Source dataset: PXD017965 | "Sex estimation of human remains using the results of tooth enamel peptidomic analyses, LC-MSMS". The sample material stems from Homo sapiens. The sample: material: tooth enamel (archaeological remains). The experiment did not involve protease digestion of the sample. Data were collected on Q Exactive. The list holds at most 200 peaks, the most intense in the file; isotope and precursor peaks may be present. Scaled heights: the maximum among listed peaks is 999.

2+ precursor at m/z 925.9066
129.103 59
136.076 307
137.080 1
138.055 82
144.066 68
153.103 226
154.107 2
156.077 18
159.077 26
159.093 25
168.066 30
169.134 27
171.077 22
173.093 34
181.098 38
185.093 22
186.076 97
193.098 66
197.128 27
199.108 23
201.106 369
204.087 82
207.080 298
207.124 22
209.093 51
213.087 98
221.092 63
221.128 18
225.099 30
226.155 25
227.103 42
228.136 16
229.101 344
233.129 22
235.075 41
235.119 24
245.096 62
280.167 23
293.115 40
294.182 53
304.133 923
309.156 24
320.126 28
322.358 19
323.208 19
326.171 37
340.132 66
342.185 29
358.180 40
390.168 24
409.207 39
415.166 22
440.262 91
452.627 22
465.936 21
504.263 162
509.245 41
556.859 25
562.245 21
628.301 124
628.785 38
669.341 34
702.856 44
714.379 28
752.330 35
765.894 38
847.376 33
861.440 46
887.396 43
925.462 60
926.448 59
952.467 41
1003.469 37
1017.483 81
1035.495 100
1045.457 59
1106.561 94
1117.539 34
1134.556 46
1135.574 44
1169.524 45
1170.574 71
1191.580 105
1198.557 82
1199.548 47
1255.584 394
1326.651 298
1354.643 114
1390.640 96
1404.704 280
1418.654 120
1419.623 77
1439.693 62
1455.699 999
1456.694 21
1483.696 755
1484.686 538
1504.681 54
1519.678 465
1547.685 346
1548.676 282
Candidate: SM[+15.9949]IRPPYSSYGYEPMG
Chance of being right: 0.99
Runners-up: -
PTMs: oxidation on M2
Formula: C82H119N19O26S2
Calculated monoisotopic mass: 1849.8015 Da
Precursor error: -1.5 ppm
Matched intensity: 43%
Backbone bonds with an ion: 10 of 15
Protein: Amelogenin, Y isoform (AMELY, Q99218)
Residues: 58-73
Measured neutral mass: 1849.799 Da
Stretches of unproven order: S1-M2, P5-Y7, M15-G16
Explained peaks:
mz,ion
136.076,imm Y
137.080,imm Y isotope
171.077,b2-CH4SO
207.080,y2
235.075,b2
304.133,y3
358.180,int(PPY)
390.168,int(YEP)
415.166,y4-H2O
440.262,b4-CH4SO
504.263,b4
509.245,b9-H2O++
628.301,b11++
752.330,y13++
861.440,b7
1017.483,b9-H2O
1035.495,b9
1134.556,b10-CH4SO
1191.580,b11-CH4SO
1198.557,b10
1255.584,b11
1354.643,b12-CH4SO
1390.640,a12
1418.654,b12
1483.696,b13-CH4SO
1547.685,b13
1548.676,b13 isotope